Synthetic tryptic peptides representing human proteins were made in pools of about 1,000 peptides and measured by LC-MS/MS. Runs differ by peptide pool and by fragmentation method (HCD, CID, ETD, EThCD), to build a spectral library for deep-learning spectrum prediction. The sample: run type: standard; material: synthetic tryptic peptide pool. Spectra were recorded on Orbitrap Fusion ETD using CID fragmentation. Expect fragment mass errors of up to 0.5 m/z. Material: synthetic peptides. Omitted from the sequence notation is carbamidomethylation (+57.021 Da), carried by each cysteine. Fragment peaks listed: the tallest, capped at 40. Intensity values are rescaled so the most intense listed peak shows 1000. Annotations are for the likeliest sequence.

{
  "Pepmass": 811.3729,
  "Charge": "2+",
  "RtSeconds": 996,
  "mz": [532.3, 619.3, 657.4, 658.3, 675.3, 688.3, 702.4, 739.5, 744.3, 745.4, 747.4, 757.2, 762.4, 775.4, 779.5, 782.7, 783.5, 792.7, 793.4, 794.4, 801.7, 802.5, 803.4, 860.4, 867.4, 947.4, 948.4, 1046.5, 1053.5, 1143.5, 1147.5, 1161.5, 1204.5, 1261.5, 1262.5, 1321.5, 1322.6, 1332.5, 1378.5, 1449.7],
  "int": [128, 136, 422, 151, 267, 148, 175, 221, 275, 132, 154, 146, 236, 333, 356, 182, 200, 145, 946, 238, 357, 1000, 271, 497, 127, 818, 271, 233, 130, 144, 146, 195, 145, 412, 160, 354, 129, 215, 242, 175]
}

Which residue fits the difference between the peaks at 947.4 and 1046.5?
The gap comes to 99.1. The residue that fits is valine (V), residue mass 99.1.

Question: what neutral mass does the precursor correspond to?
1620.731 Da, obtained as 2 × (m/z − 1.00728).

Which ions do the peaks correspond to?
[(532.3, "y5+"), (619.3, "y6+ +S"), (803.4, "y8+ +PS"), (860.4, "y9+ +G"), (947.4, "y10+ +S"), (1046.5, "y11+ +V"), (1147.5, "y12+ +T"), (1204.5, "y13+ +G"), (1261.5, "y14+ +G"), (1332.5, "y15+ +A"), (702.4, "y16++ +A"), (675.3, "b8+"), (762.4, "b9+ +S"), (1161.5, "b14+"), (1321.5, "b15+ +C"), (1449.7, "b16+ +K"), (688.3, "y7-H2O+"), (657.4, "b8-H2O+"), (744.3, "b9-H2O+"), (1143.5, "b14-H2O+"), (802.5, "prec-H2O++"), (658.3, "b8-H2O+ isotope"), (745.4, "b9-H2O+ isotope"), (948.4, "y10+ isotope"), (1262.5, "y14+ isotope"), (1322.6, "b15+ isotope")]

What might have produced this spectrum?
M[Oxidation]AAAGGTVSGPSSACKPG - 0.99

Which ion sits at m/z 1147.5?
The ion y12+ accounts for m/z 1147.5: the last 12 residues (TVSGPSSACKPG), charge 1+.

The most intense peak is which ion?
The ion prec-H2O++ gives the peak at m/z 802.5; it corresponds to the whole peptide after loss of water.

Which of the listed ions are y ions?
y5, y6, y8, y9, y10, y11, y12, y13, y14, y15 and y16.